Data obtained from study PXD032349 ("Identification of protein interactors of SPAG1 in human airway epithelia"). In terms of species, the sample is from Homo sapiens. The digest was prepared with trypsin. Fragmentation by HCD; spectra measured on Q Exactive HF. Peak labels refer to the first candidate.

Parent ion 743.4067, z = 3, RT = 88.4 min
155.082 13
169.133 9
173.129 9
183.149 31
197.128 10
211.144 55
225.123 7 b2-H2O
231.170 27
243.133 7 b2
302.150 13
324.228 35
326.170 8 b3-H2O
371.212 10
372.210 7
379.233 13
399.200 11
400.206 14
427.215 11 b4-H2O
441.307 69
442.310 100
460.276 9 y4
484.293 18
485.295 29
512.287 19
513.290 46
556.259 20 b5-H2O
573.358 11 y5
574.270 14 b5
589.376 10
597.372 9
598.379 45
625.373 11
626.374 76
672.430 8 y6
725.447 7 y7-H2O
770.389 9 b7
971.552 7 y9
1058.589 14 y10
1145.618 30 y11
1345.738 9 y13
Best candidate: (ac)-LSTTEPVISISSNNAVIELAK (prob. 0.85)
Mods: acetylation on the N-terminus
Molecular formula: C97H166N24O35
Monoisotopic mass: 2227.1947 Da
Precursor mass error: +1.6 ppm
Bond coverage: 10 of 20
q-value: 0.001
Source protein: Protein kintoun (DNAAF2, Q9NVR5)
Protein positions: 580-600
Observed mass: 2227.198 Da
Residues the ladder does not order: L1-S2, T3-E5, P6-V7, S9-I10, N13-A15, E18-K21